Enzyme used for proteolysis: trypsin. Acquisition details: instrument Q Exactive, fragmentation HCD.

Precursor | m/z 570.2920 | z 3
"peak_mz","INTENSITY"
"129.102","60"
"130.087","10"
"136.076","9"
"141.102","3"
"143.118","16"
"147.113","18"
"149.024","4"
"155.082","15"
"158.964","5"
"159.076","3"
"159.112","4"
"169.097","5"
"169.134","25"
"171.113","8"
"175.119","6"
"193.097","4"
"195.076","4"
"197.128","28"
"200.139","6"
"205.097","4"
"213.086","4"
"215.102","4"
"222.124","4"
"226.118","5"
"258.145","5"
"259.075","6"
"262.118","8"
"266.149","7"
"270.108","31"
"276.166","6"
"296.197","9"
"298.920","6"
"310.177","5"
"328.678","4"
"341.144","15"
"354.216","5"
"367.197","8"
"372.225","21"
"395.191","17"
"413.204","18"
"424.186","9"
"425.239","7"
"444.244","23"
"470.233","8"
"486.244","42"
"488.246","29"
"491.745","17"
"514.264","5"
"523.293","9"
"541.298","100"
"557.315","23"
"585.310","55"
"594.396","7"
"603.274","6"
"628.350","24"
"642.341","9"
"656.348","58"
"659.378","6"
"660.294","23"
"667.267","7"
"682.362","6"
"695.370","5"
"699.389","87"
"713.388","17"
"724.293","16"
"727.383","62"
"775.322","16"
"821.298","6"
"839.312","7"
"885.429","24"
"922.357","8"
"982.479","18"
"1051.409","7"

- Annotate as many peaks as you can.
  y1+ +K = 147.113, y4+ +PAE = 444.244, y5+ +P = 541.298, y6+ +T = 642.341, y7+ +A = 713.388, y9+ +GD = 885.429, y10+ +P = 982.479, y10++ = 491.745, b4+ = 486.244, b5+ +V = 585.310, b6+ +A = 656.348, b6++ = 328.678, b7+ +A = 727.383, y1-H2O+ = 129.102, y1-NH3+ = 130.087, y2-H2O+ = 258.145, y5-H2O+ = 523.293, y7-H2O+ = 695.370, a5+ = 557.315, a6+ = 628.350, a7+ = 699.389, internal-AP-CO = 141.102, internal-VA-CO = 143.118, internal-PG = 155.082, internal-AP = 169.097, internal-VA = 171.113, internal-APG = 226.118, internal-PPA = 266.149, internal-PGD = 270.108, internal-APGD = 341.144, internal-ATPP = 367.197, internal-PPAE = 395.191

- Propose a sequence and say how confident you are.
  - RQSNVAAPGDATPPAEK (very strong)